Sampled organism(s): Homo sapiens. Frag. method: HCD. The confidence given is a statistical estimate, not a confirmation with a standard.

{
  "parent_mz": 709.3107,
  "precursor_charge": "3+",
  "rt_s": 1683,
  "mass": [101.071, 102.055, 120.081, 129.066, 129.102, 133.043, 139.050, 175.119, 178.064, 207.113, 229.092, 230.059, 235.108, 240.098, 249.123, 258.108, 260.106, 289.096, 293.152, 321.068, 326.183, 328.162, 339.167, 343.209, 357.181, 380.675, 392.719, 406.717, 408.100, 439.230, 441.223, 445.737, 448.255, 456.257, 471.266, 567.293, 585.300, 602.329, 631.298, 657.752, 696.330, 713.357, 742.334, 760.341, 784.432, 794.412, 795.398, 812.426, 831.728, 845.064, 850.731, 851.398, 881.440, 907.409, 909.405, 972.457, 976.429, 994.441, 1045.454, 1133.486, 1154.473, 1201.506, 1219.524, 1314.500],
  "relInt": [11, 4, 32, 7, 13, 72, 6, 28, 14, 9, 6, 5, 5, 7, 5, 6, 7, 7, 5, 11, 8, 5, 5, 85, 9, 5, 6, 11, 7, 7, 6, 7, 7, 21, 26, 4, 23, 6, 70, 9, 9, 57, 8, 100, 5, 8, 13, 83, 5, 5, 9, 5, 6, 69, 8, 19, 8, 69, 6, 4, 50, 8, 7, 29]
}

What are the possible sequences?
KNNVEQVC[Carbamidomethyl]C[Carbamidomethyl]SFEC[Carbamidomethyl]QPAR (confident)

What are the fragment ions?
101.071 is imm Q, 102.055 is imm E, 120.081 is imm F, 133.043 is imm C(cam), 175.119 is y(1), 207.113 is SF-CO internal, 229.092 is NN internal, 235.108 is SF internal, 240.098 is EQ-H2O internal, 258.108 is EQ internal, 260.106 is VC[Carbamidomethyl] internal, 289.096 is C[Carbamidomethyl]Q internal, 293.152 is b(5)(2+), 321.068 is C[Carbamidomethyl]C[Carbamidomethyl] internal, 326.183 is y(3)-NH3, 328.162 is NNV internal, 343.209 is y(3), 380.675 is y(6)(2+), 406.717 is b(7)(2+), 408.100 is C[Carbamidomethyl]C[Carbamidomethyl]S internal, 439.230 is b(4)-NH3, 456.257 is b(4), 471.266 is y(4), 567.293 is b(5)-H2O, 585.300 is b(5), 631.298 is y(5), 657.752 is y(10)(2+), 696.330 is b(6)-NH3, 713.357 is b(6), 742.334 is y(6)-H2O, 760.341 is y(6), 784.432 is a(7), 794.412 is b(7)-H2O, 795.398 is b(7)-NH3, 812.426 is b(7), 907.409 is y(7), 972.457 is b(8), 976.429 is y(8)-H2O, 994.441 is y(8), 1154.473 is y(9), 1201.506 is b(10)-H2O, 1219.524 is b(10), 1314.500 is y(10)

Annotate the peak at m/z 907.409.
The identity of the m/z 907.409 peak is y(7): the last 7 residues (FECQPAR), charge 1+.